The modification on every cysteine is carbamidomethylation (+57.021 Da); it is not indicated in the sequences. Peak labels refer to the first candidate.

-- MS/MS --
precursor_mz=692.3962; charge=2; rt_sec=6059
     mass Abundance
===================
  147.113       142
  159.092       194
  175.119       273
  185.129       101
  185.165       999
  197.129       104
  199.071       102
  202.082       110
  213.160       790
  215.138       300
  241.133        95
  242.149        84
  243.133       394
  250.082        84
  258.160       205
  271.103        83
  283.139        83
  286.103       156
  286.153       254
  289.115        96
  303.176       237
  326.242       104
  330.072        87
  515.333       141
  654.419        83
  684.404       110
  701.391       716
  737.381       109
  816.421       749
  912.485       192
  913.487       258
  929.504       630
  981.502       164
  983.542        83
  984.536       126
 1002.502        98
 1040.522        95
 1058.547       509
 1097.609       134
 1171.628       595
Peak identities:
185.165: a_2
213.160: b_2
816.421: y_7
701.391: y_6
929.504: y_8
1171.628: y_10
1058.547: y_9
243.133: internal LE
215.138: internal LE-28
175.119: y_1
286.153: y_2-17
303.176: y_2
912.485: y_8-17
515.333: y_4
326.242: b_3
242.149: internal IQ
Peptide call: LVLELDGEVIQR (prob. 99%)
Modified residues: none
Molecular formula: C61H106N16O20
Calculated mass: 1382.7769 Da
Matched intensity: 71%
Species: Cupriavidus metallidurans
Observed mass: 1382.778 Da
Residues whose order the peaks leave open: L1-V2, G7-E8, V9-I10

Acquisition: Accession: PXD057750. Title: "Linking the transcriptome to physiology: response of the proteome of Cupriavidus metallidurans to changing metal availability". The sample was sourced from Cupriavidus metallidurans CH34. Sample details: medium: Tris-buffered mineral salt medium with sodium gluconate. Proteolytic enzyme: trypsin. For these measurements the instrument was Orbitrap Exploris 480 and fragmentation was done by HCD.